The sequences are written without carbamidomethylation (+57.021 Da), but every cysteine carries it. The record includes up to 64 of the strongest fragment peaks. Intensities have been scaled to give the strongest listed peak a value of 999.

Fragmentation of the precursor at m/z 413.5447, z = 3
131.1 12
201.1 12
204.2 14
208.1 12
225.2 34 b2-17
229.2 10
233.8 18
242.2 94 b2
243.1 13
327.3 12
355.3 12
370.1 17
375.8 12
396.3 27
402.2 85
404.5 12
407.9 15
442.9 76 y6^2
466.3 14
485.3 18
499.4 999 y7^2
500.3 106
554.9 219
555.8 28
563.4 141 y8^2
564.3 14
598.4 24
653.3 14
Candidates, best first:
* LQLCEEYKR - confident
Modifications: only the fixed ones
Molecular formula: C53H87N15O17S
Error: -0.2 ppm
Explained intensity: 65%
Cleavages seen: 3 of 8
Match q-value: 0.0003
Residues the ladder does not order: C4-R9

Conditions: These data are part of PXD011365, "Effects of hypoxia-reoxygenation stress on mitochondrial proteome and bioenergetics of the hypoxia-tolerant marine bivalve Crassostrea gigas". Sampled organism(s): Magallana gigas. The sample: material: gill mitochondria; extract: phosphoprotein-enriched mitochondrial proteins. Proteins were subjected to digestion with trypsin. Fragmentation mode: CID. Fragment masses are of low resolution, good to about 0.5 m/z.